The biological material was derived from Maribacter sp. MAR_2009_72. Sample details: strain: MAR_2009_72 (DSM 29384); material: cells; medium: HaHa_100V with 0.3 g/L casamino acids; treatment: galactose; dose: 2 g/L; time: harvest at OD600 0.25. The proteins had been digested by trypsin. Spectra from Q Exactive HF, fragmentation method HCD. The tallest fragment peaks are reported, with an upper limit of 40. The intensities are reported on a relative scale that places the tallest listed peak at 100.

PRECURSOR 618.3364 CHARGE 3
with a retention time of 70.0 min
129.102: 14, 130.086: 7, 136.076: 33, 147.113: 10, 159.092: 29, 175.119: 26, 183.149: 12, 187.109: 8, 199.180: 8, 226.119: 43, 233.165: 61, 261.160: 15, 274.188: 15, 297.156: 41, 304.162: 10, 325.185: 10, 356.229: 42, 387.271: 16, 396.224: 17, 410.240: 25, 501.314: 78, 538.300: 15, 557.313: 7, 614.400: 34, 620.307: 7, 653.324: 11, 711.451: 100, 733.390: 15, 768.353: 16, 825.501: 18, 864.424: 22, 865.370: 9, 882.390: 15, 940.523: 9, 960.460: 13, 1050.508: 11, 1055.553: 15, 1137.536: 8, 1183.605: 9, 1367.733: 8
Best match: FLPQALQDDNPLNIVR (very high, 99%)
Mods: none | Molecular formula: C83H133N23O25 | Error: +1.7 ppm | Intensity explained: 69% | Bond coverage: 13 of 15 | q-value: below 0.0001 | Observed mass: 1851.987 Da | Order taken from the database: F1-L2, P3-Q4
Ions assigned: {"y1": 175.119, "internal PQ": 226.119, "a2": 233.165, "b2": 261.160, "y2": 274.188, "internal PQA": 297.156, "internal NPL": 325.185, "y6^2+": 356.229, "y3": 387.271, "internal LPQA": 410.240, "y4": 501.314, "internal PQALQ": 538.300, "b5": 557.313, "y5": 614.400, "internal PQALQD": 653.324, "y6": 711.451, "y7": 825.501, "y8": 940.523, "y9": 1055.553, "y10": 1183.605, "y12": 1367.733}
Another precursor seems to contribute: VSWMLDAWTK (2+), giving y1 147.113, b2 187.109, y5 620.307, y6 733.390, y7 864.424, y8 1050.508, y9 1137.536